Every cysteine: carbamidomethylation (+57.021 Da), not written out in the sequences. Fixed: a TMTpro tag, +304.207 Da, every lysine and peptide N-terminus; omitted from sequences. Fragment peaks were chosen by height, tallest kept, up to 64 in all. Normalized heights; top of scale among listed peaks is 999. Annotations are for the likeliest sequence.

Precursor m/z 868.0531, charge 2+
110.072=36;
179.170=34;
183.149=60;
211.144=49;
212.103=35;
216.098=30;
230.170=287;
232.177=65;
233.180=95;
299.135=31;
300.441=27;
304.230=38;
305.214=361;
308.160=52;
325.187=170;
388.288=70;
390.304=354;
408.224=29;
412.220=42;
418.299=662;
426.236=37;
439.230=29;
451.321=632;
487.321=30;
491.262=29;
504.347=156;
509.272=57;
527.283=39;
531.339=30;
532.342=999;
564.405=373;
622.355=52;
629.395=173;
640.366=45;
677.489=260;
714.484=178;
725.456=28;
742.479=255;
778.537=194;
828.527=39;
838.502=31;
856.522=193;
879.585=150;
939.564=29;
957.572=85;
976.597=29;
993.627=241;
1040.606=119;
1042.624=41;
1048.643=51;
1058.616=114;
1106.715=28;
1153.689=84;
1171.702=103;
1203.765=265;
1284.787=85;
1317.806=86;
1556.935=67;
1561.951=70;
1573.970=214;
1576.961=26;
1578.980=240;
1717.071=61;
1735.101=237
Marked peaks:
  451.321 y1
  564.405 y2
  677.489 y3
  778.537 y4
  879.585 y5
  993.627 y6
  1106.715 y7
  1203.765 y8
  1317.806 y9
  418.299 b1
  532.342 b2
  629.395 b3
  742.479 b4
  856.522 b5
  957.572 b6
  1058.616 b7
  1171.702 b8
  1284.787 b9
  976.597 y6-NH3
  725.456 b4-NH3
  939.564 b6-H2O
  1040.606 b7-H2O
  1153.689 b8-H2O
  390.304 a1
  504.347 a2
  714.484 a4
  828.527 a5
  1735.101 precursor
  183.149 internal-PI-CO
  211.144 internal-PI
  212.103 internal-NP
  216.098 internal-NT
  325.187 internal-NPI
  426.236 internal-PINT
  439.230 internal-NPIN
  527.283 internal-PINTT
  640.366 internal-PINTTL
  305.214 intact tag
Likeliest peptide: LNPINTTLLK
Probability: 0.99
PTMs: only the fixed ones
Molecular formula: C67[13C]14H141N15[15N]4O21
Monoisotopic mass: 1734.0901 Da
Precursor error: +0.9 ppm
Intensity explained: 80%
Backbone bonds with an ion: 9 of 9
Protein: Protein NDRG3 (NDRG3, Q9UGV2)
Precursor neutral mass: 1734.092 Da

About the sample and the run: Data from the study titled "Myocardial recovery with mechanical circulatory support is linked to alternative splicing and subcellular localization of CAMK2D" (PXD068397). Sample: Homo sapiens. Enzymatic digestion was performed using trypsin. Recorded on Q Exactive HF-X. Peaks come from MaxQuant's processed lists, in which most multiply charged fragments are given as 1+.